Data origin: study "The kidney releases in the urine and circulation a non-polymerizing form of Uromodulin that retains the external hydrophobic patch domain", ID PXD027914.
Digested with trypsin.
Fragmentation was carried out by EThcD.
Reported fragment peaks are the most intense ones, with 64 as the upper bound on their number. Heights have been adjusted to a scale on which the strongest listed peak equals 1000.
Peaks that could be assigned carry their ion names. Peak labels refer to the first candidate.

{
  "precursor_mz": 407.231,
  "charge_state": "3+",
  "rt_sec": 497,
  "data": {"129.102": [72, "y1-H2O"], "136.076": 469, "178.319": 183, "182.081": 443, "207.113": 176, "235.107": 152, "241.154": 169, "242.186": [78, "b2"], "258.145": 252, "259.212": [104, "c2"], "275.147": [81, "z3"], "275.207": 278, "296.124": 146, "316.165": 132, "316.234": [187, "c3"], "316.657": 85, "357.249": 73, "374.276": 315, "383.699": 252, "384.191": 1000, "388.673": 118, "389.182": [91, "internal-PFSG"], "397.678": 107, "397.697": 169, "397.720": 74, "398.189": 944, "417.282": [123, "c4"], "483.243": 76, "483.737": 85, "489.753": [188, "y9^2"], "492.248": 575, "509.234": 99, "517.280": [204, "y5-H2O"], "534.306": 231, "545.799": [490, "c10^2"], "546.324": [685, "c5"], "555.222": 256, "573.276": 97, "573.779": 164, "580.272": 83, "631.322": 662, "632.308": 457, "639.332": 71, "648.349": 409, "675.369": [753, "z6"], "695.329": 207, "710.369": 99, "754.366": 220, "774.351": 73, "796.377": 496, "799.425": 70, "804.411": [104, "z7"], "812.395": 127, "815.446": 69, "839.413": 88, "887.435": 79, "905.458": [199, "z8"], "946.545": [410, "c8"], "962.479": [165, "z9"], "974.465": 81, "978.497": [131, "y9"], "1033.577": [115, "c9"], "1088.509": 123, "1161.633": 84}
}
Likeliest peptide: LKGTERPFSGK, 0.99
Monoisotopic mass: 1218.6721 Da
Backbone bonds with an ion: 7 of 10
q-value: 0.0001
Neutral mass: 1218.671 Da
Order not shown by the fragments: L1-K2, R6-F8